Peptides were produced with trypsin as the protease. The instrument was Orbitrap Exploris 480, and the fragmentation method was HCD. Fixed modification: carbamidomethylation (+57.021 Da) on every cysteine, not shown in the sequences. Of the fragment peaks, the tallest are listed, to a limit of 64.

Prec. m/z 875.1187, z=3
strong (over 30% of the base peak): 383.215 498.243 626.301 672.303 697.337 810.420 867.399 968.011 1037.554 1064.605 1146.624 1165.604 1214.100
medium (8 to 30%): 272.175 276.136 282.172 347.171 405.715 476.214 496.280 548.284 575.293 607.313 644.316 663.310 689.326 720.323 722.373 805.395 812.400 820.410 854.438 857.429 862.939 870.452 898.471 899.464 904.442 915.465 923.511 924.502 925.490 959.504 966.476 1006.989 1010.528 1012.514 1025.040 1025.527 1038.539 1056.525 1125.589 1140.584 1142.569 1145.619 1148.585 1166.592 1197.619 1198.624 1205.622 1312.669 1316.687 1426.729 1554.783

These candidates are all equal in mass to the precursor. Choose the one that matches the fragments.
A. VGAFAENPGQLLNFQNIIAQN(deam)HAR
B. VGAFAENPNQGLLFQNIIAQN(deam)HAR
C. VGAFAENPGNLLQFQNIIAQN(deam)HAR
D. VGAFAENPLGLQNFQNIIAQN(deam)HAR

Chosen: D (VGAFAENPLGLQNFQNIIAQN(deam)HAR). Per candidate, the matched b and y ions number 17 for A, 15 for B, 15 for C and 20 for D.

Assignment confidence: almost certain, 98%
Annotation: 383.22 = y3 +HAR; 498.24 = y4 +N(deam); 626.30 = y5 +Q; 697.34 = y6 +A; 810.42 = y7 +I; 405.72 = y7++; 923.51 = y8 +I; 1037.55 = y9 +N; 1165.60 = y10 +Q; 1312.67 = y11 +F; 1426.73 = y12 +N; 1554.78 = y13 +Q; 862.94 = y15++ +GL; 968.01 = y17++ +PL; 1025.04 = y18++ +N; 1198.62 = y21++ +FAE; 575.29 = b6; 689.33 = b7 +N; 899.46 = b9 +PL; 1197.62 = b12 +GLQ; 1148.59 = y10-NH3; 854.44 = y15-NH3++; 959.50 = y17-NH3++; 672.30 = b7-NH3; 276.14 = internal FQ; 347.17 = internal GAFA